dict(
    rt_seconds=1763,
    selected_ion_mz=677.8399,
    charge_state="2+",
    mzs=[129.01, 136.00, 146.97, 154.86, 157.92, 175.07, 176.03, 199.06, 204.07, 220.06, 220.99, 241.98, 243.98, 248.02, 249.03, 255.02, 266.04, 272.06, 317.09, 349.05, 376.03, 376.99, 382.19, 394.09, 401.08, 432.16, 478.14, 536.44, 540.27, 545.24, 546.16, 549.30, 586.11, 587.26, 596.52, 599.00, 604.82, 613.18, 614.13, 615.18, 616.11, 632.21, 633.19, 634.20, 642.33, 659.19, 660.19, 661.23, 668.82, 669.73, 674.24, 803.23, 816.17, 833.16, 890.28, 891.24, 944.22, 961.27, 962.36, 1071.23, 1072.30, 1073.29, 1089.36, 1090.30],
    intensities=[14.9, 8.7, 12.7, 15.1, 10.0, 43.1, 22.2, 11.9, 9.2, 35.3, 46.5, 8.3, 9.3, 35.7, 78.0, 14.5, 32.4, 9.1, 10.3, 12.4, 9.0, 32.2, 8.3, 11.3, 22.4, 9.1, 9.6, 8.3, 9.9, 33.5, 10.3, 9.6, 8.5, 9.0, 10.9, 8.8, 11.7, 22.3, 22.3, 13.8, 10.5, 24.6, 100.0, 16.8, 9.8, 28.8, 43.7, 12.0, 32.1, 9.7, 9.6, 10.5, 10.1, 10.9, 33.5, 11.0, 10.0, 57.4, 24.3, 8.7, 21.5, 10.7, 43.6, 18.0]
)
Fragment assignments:
m/z 129.01: y1-H2O
m/z 146.97: y1
m/z 248.02: b2-H2O
m/z 249.03: b2-NH3
m/z 266.04: b2
m/z 376.03: b3-H2O
m/z 376.99: b3-NH3
m/z 394.09: b3
m/z 432.16: y3
m/z 540.27: b9(2+)
m/z 545.24: y4
m/z 546.16: y4 iso1
m/z 604.82: b10(2+) or y10-H2O(2+)
m/z 668.82: precursor-H2O(2+)
m/z 674.24: y5
m/z 803.23: y6
m/z 890.28: y7
m/z 891.24: y7 iso1
m/z 961.27: y8
m/z 962.36: y8 iso1
m/z 1089.36: y9
m/z 1090.30: y9 iso1
Candidates:
1) QHQASEEIREK [99%]
PTMs: none
Monoisotopic mass: 1353.6637 Da
Bond coverage: 9 of 10
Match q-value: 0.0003
Protein match: Spectrin beta chain, erythrocytic (SPTB, P11277)
Position in protein: 1973-1983

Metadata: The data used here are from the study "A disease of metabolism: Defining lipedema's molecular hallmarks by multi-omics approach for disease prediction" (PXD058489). Origin (species): Homo sapiens. Protein digestion was performed with trypsin. Spectra from Orbitrap Fusion Lumos. Fragment m/z values are accurate only to about 0.5.